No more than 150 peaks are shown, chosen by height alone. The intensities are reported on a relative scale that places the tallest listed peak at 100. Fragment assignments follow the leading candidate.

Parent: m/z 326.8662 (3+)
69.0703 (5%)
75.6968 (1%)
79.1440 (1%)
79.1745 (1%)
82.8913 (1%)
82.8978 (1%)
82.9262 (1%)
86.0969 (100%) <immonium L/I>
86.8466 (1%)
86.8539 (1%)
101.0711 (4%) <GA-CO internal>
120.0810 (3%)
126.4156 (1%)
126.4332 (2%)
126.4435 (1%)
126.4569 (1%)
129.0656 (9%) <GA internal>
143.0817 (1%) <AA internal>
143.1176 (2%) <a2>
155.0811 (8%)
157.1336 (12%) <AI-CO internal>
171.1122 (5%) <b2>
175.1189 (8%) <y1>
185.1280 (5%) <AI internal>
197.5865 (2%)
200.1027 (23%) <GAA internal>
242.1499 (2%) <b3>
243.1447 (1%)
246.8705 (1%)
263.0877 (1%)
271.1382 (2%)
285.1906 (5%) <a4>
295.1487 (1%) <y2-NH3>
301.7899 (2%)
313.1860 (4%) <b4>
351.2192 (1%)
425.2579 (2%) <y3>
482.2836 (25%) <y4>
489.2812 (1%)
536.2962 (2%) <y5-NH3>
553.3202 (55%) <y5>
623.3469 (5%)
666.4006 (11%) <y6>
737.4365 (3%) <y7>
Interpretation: IGAAIAGLHR
How sure: confident, 99%
Runners-up: none
Chemical formula: C43H75N15O11
Theoretical neutral mass: 977.5770 Da
Precursor mass error: -0.3 ppm
Share of listed intensity explained: 87%
Taxon: Sordaria macrospora
Order not fixed by the main ion series: I1-G2, L8-H9

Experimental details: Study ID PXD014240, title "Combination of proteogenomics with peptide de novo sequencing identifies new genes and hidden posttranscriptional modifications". The sample was prepared from Sordaria macrospora. Sample conditions: strain: R19027 (wild type); genotype: wild type; genome: PRJNA391581; material: mycelium; time: 7 days; medium: BMM liquid medium; method: trypsin digestion, pH 8. Proteins were proteolysed with trypsin.